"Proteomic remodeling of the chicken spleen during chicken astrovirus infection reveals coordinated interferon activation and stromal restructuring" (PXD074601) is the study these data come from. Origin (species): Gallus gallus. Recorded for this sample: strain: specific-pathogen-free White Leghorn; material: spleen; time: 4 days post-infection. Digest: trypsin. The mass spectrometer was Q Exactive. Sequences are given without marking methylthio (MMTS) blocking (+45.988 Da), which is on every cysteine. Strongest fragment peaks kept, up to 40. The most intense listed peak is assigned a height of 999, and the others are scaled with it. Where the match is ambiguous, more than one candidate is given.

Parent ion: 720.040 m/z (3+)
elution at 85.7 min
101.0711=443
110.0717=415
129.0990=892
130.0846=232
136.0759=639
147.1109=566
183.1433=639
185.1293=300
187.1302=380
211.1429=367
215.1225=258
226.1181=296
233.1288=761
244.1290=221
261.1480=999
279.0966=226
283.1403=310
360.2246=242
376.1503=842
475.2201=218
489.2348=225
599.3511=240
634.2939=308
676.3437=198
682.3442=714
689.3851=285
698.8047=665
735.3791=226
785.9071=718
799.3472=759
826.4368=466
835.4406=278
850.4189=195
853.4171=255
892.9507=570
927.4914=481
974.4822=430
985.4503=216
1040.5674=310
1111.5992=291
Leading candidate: LPYDVTTEQALTHTEVVNK
Reliability: secure, 99%
Modified residues: none
Chemical formula: C95H152N24O33
Cleavages seen: 13 of 18
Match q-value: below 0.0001
Protein match: IQ motif containing GTPase activating protein 2 (IQGAP2, A0A8V0Y7K9)
Location: 1108-1126
Matched peaks:
147.1109 y1+
360.2246 y3+
689.3851 y6+
826.4368 y7+
927.4914 y8+
1040.5674 y9+
1111.5992 y10+
785.9071 y14++
835.4406 y15++
892.9507 y16++
974.4822 y17++
682.3442 y18+++
211.1429 b2+
489.2348 b4+
735.3791 b13++
850.4189 b15++
130.0846 y1-NH3+
244.1290 y2-NH3+
676.3437 y12-NH3++
185.1293 internal AL
279.0966 internal YD
376.1503 internal PYD
475.2201 internal PYDV
101.0711 immonium Q
110.0717 immonium H
136.0759 immonium Y